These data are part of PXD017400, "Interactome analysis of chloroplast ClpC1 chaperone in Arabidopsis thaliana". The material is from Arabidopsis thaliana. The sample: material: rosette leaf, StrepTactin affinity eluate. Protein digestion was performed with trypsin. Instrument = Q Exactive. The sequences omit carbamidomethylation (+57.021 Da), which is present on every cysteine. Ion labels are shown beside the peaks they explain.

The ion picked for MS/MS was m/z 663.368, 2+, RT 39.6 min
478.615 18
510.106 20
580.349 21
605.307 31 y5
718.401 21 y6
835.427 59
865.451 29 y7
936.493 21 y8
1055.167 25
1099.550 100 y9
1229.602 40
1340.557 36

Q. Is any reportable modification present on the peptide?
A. Negative.

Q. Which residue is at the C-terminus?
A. That is lysine (K).

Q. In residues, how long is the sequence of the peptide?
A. Peptide length = 11 residues.

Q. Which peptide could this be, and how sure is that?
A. {"IIYAFISNWAK": 0.99}

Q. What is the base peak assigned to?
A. m/z 1099.550 is labelled y9, which refers to the last 9 residues (YAFISNWAK), charge 1+.

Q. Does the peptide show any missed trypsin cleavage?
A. There are none.

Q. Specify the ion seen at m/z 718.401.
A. m/z 718.401 corresponds to y6, i.e. the last 6 residues (ISNWAK), charge 1+.